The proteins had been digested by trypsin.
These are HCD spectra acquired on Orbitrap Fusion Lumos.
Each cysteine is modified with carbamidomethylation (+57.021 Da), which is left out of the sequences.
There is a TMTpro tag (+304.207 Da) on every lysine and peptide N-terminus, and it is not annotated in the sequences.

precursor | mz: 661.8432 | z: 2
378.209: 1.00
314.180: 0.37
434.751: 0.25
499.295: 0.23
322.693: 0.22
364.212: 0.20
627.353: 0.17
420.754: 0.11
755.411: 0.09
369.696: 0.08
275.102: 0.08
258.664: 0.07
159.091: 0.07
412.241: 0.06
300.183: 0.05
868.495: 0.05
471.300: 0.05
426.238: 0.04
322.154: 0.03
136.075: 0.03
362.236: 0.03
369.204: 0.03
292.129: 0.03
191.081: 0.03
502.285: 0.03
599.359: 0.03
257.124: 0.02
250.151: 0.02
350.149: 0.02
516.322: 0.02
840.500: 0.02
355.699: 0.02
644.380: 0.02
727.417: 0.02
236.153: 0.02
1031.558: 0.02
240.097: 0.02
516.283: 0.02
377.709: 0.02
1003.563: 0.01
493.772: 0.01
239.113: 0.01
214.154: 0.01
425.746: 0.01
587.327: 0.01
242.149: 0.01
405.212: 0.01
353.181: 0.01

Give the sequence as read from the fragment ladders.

For the precursor at m/z 661.8432 in charge state 2+, the neutral mass is 1321.672 Da.

Reading the b ions from the N-terminus, with a proton (1.007) as the start:
b1 362.236: +361.229 = G with the terminal +304.21
b2 499.295: +137.059 = H
b3 627.353: +128.058 = Q
b4 755.411: +128.058 = Q
b5 868.495: +113.084 = L/I
b6 1031.558: +163.063 = Y
(MH+ - H2O) less the final b ion: 273.11 = a gap consistent with C(+57.02) + L/I, or S + W

Combined: GHQQLY[273.11]. These steps give only the mass of each gap. L stands for leucine or isoleucine, which have the same mass.

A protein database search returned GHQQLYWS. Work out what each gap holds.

The gap of 273.11 is WS, calculated 273.111.
The whole peptide comes to 1321.674 Da, against 1321.672 measured.

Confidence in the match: 98%
Peak assignments: {"378.209": "b4^2+", "434.751": "b5^2+", "499.295": "b2", "627.353": "b3", "755.411": "b4", "369.696": "b4-NH3^2+", "159.091": "imm. W", "868.495": "b5", "471.300": "a2", "426.238": "b5-NH3^2+", "322.154": "int(YW-CO)", "136.075": "imm. Y", "362.236": "b1", "369.204": "b4-H2O^2+", "292.129": "y2", "599.359": "a3", "257.124": "int(QQ)", "350.149": "int(YW)", "840.500": "a5", "727.417": "a4", "1031.558": "b6", "516.283": "b6^2+", "1003.563": "a6", "214.154": "int(QL-CO)", "425.746": "b5-H2O^2+", "242.149": "int(QL)", "405.212": "int(QLY)"}